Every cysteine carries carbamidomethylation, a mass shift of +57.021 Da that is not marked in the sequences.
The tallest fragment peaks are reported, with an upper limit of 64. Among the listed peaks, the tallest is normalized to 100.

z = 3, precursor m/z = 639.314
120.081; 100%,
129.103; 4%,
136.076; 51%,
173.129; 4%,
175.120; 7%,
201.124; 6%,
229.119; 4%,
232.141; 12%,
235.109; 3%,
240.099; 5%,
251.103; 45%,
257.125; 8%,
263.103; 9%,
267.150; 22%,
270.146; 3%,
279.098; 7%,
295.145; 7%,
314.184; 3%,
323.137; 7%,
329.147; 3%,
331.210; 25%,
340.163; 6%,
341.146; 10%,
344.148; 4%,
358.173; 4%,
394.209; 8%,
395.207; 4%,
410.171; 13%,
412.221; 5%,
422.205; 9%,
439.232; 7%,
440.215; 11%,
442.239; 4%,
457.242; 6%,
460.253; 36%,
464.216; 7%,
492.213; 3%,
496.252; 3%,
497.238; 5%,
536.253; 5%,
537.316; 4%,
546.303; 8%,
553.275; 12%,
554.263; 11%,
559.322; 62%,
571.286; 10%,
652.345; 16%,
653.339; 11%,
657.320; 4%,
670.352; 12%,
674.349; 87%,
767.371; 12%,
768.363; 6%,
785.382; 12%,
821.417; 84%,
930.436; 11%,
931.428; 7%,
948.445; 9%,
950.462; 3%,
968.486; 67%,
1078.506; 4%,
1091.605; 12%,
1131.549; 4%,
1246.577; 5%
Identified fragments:
F immonium 120.081
Y immonium 136.076
int(TV-CO) 173.129
y1 175.120
int(TV) 201.124
int(VE) 229.119
y2 232.141
int(FD-CO) 235.109
b2-NH3 240.099
int(N(+0.98)Y-CO) 251.103
b2 257.125
int(FD) 263.103
int(FF-CO) 267.150
int(N(+0.98)Y) 279.098
int(FF) 295.145
y3-NH3 314.184
int(GGVN(+0.98)) 329.147
y3 331.210
b3-H2O 340.163
b3-NH3 341.146
int(DVE) 344.148
b3 358.173
int(FFD) 410.171
b4-H2O 439.232
b4-NH3 440.215
y4-H2O 442.239
b4 457.242
y4 460.253
b5-H2O 496.252
b5-NH3 497.238
b6-H2O 553.275
b6-NH3 554.263
y5 559.322
b6 571.286
b7-H2O 652.345
y6-NH3 657.320
b7 670.352
y6 674.349
b8-H2O 767.371
b8 785.382
y7 821.417
b9-H2O 930.436
b9 948.445
y8 968.486
y9 1131.549
y10 1246.577
Rank 1: QQTVGGVN(+0.98)YFFDVEVGR
Match confidence: confident
Modified residues: deamidation on N8; Chemical formula: C86H126N22O28; Calculated monoisotopic mass: 1914.9112 Da; Share of listed intensity explained: 89%; Backbone bonds with an ion: 14 of 16; From protein: Cystatin-SN (CST1, P01037); Protein positions: 75-91; Organism: Homo sapiens; Neutral mass: 1914.920 Da; Residues the ladder does not order: none

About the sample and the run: This sample is of Homo sapiens origin. The digesting enzyme was trypsin. These are HCD spectra.